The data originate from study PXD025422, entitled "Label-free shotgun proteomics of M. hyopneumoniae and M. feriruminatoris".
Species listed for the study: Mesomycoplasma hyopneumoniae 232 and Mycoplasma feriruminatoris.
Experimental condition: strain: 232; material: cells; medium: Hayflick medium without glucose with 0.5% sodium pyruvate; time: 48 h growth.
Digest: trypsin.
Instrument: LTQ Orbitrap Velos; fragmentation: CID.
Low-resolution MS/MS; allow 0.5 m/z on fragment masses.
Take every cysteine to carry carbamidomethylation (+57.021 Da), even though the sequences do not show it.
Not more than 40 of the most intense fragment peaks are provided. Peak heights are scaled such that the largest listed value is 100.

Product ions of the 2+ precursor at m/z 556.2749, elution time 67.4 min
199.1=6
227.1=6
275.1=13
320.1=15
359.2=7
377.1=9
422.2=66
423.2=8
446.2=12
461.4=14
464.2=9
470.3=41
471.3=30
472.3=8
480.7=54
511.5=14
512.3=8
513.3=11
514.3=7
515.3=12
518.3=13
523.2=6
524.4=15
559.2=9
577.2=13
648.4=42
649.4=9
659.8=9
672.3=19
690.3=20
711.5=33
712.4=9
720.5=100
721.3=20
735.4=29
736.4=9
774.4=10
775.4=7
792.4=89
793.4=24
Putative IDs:
1) DGFGSLIM[+15.9949]QK: very high
PTMs: oxidation on M8 | Molecular formula: C48H78N12O16S | Monoisotopic mass: 1110.5379 Da | Precursor mass error: -2.4 ppm | Cleavages seen: 7 of 9 | Species: Mesomycoplasma hyopneumoniae | Order not shown by the fragments: D1-G2, Q9-K10
Annotated peaks:
199.1=6 (?)
227.1=6 (?)
275.1=13 (y2)
320.1=15 (b3)
359.2=7 (?)
377.1=9 (b4)
422.2=66 (y3)
423.2=8 (y3 13C)
446.2=12 (b5-18)
461.4=14 (?)
464.2=9 (b5)
470.3=41 (y8^2+)
471.3=30 (?)
472.3=8 (?)
480.7=54 (?)
511.5=14 (?)
512.3=8 (?)
513.3=11 (?)
514.3=7 (?)
515.3=12 (?)
518.3=13 (y4-17)
523.2=6 (?)
524.4=15 (?)
559.2=9 (b6-18)
577.2=13 (b6)
648.4=42 (y5)
649.4=9 (y5 13C)
659.8=9 (?)
672.3=19 (b7-18)
690.3=20 (b7)
711.5=33 (?)
712.4=9 (?)
720.5=100 (?)
721.3=20 (?)
735.4=29 (y6)
736.4=9 (y6 13C)
774.4=10 (y7-18)
775.4=7 (?)
792.4=89 (y7)
793.4=24 (y7 13C)